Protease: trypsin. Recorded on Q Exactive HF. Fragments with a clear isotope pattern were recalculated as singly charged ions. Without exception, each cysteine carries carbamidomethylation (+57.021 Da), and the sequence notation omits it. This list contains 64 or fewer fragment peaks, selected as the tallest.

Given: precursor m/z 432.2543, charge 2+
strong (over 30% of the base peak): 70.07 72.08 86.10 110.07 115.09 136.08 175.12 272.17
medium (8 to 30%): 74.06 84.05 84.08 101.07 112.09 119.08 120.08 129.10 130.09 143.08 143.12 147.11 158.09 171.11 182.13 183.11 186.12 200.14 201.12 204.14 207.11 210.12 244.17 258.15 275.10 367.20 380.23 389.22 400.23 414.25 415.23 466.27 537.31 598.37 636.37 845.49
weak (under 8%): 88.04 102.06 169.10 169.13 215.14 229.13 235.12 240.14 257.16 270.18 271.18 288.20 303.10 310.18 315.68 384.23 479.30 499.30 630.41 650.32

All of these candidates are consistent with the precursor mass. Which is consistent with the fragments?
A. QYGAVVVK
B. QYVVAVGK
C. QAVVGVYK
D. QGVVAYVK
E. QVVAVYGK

E - QVVAVYGK. Matching the b and y ions to the spectrum gives 1 for A, 2 for B, 3 for C, 1 for D and 6 for E.

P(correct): 99%
Fragment ions:
imm V	72.08
imm Y	136.08
y3	367.20
y2	204.14
y1	147.11
y1-H2O	129.10
imm K-NH3	84.08
y5	537.31
a2	200.14
y2-H2O	186.12
a1	101.07
b2-H2O	210.12
imm Q-NH3	84.05
y6	636.37
y1-NH3	130.09
y4	466.27
b4-H2O	380.23
b5-H2O	479.30
b3-NH3	310.18
VVA internal	270.18